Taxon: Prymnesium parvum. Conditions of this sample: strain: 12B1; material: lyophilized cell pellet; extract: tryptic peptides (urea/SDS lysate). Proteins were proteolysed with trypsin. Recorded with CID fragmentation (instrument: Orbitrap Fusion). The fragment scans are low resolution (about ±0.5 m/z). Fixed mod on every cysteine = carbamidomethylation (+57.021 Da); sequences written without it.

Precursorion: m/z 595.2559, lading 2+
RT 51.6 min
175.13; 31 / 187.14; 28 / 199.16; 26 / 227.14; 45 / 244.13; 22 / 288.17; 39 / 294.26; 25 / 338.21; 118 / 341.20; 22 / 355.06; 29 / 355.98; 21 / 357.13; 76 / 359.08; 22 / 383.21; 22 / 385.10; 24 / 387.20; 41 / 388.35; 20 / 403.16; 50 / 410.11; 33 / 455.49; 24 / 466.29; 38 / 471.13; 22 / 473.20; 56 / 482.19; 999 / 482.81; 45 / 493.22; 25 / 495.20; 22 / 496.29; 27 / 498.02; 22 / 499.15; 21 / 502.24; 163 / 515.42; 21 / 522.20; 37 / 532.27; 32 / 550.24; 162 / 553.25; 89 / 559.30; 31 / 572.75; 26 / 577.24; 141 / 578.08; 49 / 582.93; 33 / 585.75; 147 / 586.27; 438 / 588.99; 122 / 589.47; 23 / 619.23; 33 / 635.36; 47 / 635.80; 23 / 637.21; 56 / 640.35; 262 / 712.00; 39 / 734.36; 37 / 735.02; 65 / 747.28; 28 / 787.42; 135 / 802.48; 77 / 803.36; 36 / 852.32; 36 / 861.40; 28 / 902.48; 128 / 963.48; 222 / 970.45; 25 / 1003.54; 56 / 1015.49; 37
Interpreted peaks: y1 (175.13), y2 (338.21), y3 (466.29), y4 (553.25), y5 (640.35), y6 (787.42), y7 (902.48), y8 (1003.54), y8++ (502.24), b2 (187.14), b3 (288.17), b4 (403.16), b5 (550.24), b6 (637.21), b8 (852.32), b9 (1015.49), b4-H2O (385.10), b5-H2O (532.27), b6-H2O (619.23), a5 (522.20), prec-H2O++ (586.27)
Matches:
#1 DATDFSSQYR, probability 99%
PTMs: none; Formula: C50H72N14O20; Monoisotopic mass: 1188.5047 Da; Precursor mass error: -6.3 ppm; Share of listed intensity explained: 41%; Backbone bonds with an ion: 8 of 9; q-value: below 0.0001; Species: Prymnesium parvum; Measured neutral mass: 1188.497 Da